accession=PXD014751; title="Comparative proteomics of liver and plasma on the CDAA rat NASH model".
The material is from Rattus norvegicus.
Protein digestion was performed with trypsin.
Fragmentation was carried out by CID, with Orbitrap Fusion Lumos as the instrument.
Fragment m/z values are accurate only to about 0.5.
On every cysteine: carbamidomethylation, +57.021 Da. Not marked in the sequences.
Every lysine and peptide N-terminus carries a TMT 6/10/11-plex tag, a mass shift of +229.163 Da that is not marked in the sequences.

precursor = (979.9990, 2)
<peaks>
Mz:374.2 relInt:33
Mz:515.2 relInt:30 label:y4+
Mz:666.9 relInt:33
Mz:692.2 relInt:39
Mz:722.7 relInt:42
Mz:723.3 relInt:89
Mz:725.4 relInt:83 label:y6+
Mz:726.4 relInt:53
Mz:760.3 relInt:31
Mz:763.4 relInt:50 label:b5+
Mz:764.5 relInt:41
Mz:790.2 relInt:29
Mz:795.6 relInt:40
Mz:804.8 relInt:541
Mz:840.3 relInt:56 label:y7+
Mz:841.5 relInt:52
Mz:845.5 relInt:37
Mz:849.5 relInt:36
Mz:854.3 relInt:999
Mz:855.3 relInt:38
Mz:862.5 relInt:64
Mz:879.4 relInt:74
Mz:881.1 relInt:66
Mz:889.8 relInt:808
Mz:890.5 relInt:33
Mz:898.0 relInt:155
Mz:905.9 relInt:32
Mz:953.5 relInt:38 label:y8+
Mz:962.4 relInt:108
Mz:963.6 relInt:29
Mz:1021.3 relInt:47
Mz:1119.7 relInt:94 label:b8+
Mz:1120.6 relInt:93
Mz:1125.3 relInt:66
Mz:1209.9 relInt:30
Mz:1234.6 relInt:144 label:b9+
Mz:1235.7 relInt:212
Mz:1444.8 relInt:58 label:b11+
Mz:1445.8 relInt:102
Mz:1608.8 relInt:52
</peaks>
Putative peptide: DSFLADQLDPIYVAY
Chance of being right: 90%
Competing matches: none in contention
PTMs: only the fixed ones
Mass error: -2.1 ppm
Explained intensity: 12%
Backbone bonds with an ion: 5 of 14
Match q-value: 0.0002
Source protein: Disco-interacting protein 2 homolog B (Dip2b, A0ABK0M0J6)
Species: Rattus norvegicus
Precursor neutral mass: 1957.983 Da
Termini: one end was not made by the enzyme
Order not fixed by the main ion series: D1-A5, D6-Q7, P10-I11, Y12-Y15